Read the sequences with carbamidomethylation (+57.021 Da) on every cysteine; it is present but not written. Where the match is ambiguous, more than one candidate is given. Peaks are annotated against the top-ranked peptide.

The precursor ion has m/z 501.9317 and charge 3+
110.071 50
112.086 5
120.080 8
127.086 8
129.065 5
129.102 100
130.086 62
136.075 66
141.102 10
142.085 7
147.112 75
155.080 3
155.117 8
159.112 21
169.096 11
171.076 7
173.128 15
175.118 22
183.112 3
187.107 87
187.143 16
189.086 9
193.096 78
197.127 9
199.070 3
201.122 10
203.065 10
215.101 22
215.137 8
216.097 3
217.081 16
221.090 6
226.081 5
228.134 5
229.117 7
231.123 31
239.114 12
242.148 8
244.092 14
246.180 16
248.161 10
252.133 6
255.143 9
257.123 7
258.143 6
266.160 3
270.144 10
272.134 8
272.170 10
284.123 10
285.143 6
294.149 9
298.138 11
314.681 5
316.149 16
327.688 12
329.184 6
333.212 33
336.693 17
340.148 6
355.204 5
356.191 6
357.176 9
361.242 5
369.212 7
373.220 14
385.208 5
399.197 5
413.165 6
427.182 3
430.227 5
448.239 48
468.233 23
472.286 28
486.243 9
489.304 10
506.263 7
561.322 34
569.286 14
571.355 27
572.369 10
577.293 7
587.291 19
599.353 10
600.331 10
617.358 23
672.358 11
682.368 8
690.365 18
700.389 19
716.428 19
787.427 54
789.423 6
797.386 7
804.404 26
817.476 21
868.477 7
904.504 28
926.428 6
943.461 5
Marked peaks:
147.112,y1+ +K
246.180,y2+ +V
333.212,y3+ +S
448.239,y4+ +D
561.322,y5+ +I
690.365,y6+ +Q[Deamidated]
804.404,y7+ +N
221.090,b2+ +GY
486.243,b4+ +KH
587.291,b5+ +T
294.149,b5++
943.461,b8+ +LNQ[Deamidated]
129.102,y1-H2O+
130.086,y1-NH3+
430.227,y4-H2O+
672.358,y6-H2O+
468.233,b4-H2O+
569.286,b5-H2O+
285.143,b5-H2O++
682.368,b6-H2O+
797.386,b7-NH3+
399.197,b7-NH3++
926.428,b8-NH3+
193.096,a2+
159.112,internal SV-CO
169.096,internal SV-H2O
187.107,internal SV
187.143,internal TL-CO
197.127,internal TL-H2O
201.122,internal ID-CO
203.065,internal DS
215.137,internal TL
216.097,internal NQ[Deamidated]-CO
228.134,internal LN
229.117,internal ID
239.114,internal HT
244.092,internal NQ[Deamidated]
266.160,internal KH
298.138,internal IDS-H2O
316.149,internal IDS
357.176,internal LNQ[Deamidated]
110.071,Imm-H
136.075,Imm-Y
First choice: GYKHTLNQ[Deamidated]IDSVK
Reliability: 80%
Next best: GYKHTLN[Deamidated]QIDSVK (confidence 20%)
The fragments leave the site open.
Protein: Alpha-2-HS-glycoprotein (AHSG, P12763)
Position in protein: 55-67
Precursor neutral mass: 1502.773 Da

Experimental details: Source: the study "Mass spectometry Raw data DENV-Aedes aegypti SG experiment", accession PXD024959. Organisms in this study: Aedes aegypti and Dengue virus. Protease for the digest: trypsin.